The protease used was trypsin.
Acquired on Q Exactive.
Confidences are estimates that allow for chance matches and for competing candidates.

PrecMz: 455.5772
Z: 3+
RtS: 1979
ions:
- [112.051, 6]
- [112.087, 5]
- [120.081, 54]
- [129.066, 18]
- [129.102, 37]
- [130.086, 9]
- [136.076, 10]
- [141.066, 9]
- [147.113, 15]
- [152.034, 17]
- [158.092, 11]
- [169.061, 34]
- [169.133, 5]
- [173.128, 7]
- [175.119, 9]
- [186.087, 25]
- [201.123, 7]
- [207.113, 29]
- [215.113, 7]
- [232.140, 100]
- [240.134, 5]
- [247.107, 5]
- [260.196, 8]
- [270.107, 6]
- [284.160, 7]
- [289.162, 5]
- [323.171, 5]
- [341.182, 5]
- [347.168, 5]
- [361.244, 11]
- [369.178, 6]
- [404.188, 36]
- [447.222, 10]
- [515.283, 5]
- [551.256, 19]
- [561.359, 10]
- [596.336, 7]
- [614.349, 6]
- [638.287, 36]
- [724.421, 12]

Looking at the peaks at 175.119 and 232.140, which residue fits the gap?
The gap amounts to 57.021; the matching residue is glycine (G) at residue mass 57.021.

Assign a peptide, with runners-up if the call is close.
VKEGTVISFGDGR
Reliability: confident

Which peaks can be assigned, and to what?
175.119 → y1
232.140 → y2
347.168 → y3
404.188 → y4
551.256 → y5
638.287 → y6
515.283 → b5
614.349 → b6
158.092 → y1-NH3
215.113 → y2-NH3
596.336 → b6-H2O
173.128 → int. TV-CO
201.123 → int. TV
112.087 → immonium R-NH3
120.081 → immonium F

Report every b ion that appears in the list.
b5 and b6.

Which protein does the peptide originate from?
S-adenosylmethionine:tRNA ribosyltransferase-isomerase (queA, A0A0B6AWG2), residues 102 to 114.

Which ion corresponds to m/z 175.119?
The ion observed at m/z 175.119 is y1. It represents the last residue (R), charge 1+.

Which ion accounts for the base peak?
The peak at m/z 232.140 is the ion y2, which here means the last 2 residues (GR), charge 1+.